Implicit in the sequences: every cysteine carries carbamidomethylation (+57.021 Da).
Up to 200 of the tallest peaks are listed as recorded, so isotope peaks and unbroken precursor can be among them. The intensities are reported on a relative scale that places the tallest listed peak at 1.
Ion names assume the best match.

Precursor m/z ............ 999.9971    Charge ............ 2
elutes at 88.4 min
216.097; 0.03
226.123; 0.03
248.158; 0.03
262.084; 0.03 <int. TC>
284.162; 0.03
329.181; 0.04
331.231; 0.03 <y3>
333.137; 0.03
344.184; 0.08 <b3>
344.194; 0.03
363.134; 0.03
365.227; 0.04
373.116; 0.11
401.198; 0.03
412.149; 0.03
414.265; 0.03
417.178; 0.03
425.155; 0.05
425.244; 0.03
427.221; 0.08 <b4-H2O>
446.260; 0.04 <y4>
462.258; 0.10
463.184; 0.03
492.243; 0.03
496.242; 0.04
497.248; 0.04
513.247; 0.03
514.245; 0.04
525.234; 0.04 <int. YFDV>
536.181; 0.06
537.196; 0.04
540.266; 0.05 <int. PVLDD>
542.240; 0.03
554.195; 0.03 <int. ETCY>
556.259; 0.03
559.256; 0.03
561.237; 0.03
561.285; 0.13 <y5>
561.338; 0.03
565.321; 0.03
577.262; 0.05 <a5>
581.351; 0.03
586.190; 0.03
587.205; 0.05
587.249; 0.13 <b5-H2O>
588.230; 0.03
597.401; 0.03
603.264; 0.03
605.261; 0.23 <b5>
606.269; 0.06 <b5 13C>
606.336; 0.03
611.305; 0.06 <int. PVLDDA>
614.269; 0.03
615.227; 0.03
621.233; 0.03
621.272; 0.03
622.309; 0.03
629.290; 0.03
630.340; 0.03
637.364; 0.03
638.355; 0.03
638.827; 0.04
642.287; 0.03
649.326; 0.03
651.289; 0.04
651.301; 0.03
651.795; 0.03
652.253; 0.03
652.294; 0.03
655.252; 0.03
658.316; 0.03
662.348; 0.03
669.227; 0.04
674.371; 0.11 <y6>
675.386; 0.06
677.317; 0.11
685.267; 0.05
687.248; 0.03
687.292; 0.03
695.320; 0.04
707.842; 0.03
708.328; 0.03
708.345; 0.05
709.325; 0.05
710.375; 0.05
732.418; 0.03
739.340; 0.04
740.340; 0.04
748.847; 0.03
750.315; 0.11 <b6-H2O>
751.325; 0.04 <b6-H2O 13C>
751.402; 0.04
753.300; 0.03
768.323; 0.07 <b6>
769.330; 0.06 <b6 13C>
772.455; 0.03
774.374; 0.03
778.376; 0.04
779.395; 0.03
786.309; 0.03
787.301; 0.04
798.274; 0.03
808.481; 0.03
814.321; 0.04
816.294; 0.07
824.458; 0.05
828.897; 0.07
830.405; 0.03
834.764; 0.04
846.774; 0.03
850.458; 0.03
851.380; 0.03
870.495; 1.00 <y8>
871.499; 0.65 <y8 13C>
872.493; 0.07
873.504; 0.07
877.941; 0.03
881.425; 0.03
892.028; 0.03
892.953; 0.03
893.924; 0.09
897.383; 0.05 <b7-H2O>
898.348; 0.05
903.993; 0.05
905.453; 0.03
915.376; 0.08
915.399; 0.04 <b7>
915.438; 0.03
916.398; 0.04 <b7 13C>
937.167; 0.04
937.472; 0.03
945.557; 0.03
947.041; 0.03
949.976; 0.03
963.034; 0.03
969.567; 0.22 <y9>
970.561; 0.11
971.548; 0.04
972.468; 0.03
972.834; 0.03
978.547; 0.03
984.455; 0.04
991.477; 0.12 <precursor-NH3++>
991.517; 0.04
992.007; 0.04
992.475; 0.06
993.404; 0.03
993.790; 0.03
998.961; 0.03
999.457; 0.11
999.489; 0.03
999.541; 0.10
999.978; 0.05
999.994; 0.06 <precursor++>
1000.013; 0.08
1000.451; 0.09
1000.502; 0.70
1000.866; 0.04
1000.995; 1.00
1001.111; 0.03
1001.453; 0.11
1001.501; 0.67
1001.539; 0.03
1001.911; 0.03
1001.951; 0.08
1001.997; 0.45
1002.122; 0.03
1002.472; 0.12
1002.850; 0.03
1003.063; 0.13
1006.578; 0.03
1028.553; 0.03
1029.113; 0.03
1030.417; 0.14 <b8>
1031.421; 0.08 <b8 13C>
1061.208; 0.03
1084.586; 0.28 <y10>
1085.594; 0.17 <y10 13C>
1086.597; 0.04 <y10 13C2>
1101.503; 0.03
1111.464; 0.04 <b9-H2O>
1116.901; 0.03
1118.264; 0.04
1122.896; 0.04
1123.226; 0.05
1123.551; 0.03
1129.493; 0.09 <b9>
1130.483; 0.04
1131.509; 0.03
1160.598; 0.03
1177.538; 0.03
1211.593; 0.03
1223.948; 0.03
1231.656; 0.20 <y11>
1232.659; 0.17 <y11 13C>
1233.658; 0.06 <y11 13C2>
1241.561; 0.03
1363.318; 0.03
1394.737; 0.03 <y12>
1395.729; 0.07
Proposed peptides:
- TLETCYFDVPVLDDAIK [0.99]
Molecular formula: C90H139N19O30S; Calculated mass: 1997.9656 Da; Error: +7.0 ppm; Intensity explained: 35%; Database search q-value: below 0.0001; Order taken from the database: T1-E3, T4-C5, P10-V11, A15-K17

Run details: organism=Adineta vaga. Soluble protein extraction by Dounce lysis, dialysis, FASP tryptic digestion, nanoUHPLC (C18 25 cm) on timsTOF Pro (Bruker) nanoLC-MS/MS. Conditions of this sample: material: whole animal soluble protein extract. Proteolytic enzyme: trypsin. Instrument | timsTOF Pro.